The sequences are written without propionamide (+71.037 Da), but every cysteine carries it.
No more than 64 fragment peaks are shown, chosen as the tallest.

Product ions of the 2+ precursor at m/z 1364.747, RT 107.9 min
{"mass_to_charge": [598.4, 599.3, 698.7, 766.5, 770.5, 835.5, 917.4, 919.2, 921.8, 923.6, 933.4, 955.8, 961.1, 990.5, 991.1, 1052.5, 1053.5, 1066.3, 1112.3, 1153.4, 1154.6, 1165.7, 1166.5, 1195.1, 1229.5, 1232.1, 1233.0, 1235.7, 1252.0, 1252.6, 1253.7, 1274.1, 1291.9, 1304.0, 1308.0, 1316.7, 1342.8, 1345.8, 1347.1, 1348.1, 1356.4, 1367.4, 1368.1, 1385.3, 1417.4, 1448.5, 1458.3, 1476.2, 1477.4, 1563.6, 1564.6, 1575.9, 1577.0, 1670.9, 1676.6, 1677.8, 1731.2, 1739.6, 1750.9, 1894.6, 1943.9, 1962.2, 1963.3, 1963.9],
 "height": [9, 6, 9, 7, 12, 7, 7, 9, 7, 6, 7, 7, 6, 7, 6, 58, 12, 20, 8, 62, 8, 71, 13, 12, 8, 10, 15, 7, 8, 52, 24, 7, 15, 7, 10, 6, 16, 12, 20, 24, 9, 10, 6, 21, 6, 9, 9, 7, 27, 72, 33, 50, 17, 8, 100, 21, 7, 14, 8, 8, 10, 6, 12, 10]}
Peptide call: KVVISAPAGNDLPTIVYGVNEETLTK, fairly high
Modified residues: none | Chemical formula: C122H202N30O40 | Taxon: Eubacterium maltosivorans | Observed mass: 2727.479 Da
Ion assignments:
b6	598.4
b8	766.5
y8	933.4
y9	990.5
b11	1052.5
b11 isotope	1053.5
y20++	1066.3
y10	1153.4
b12	1165.7
y11-NH3	1235.7
y11	1252.6
y11 isotope	1253.7
b25++ or y25-H2O++	1291.9
b14-H2O	1345.8
y14	1563.6
y14 isotope	1564.6
b16	1575.9
b16 isotope	1577.0
y15	1676.6
y15 isotope	1677.8

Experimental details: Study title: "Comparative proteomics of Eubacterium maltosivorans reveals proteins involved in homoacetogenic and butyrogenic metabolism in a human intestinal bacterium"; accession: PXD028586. Species sampled: Eubacterium maltosivorans. The sample: material: cells; time: late exponential phase. The peptides result from digestion with trypsin. The measurements used LTQ Orbitrap as the mass spectrometer and CID for fragmentation. Fragment tolerance: 0.5 m/z.